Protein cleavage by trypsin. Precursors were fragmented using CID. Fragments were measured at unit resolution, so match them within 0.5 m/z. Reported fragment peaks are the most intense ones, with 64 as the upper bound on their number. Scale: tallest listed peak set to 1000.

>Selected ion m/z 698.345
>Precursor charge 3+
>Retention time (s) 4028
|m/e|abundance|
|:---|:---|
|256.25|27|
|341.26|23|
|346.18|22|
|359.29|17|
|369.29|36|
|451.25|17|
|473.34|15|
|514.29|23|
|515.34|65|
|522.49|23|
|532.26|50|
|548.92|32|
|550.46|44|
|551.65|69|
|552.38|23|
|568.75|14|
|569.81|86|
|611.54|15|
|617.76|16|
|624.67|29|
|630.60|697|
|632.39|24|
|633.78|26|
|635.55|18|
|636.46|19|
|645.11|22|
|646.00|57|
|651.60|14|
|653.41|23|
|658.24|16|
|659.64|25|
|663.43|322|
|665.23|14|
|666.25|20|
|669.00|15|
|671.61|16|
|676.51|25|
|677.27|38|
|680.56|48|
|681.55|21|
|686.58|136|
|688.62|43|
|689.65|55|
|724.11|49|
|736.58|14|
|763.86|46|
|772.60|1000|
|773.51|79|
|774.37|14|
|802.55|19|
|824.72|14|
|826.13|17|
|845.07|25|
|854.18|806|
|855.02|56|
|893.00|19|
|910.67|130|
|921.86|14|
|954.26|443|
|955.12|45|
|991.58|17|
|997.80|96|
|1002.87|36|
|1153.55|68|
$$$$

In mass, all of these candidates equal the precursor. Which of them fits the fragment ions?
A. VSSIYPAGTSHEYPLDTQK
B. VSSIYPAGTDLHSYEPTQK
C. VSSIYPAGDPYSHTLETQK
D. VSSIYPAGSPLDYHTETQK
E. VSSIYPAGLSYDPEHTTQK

Answer: B
Count of matched b and y ions: 9 for A, 13 for B, 9 for C, 9 for D and 10 for E.

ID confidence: very high
Fragment matches: {"b4-H2O": 369.29, "b5-H2O": 532.26, "b5": 550.46, "y15 3+": 569.81, "y12 2+": 688.62, "y13 2+": 724.11, "y14 2+": 772.60, "y15 2+": 854.18, "y16 2+": 910.67, "y17 2+": 954.26, "y18 2+": 997.80}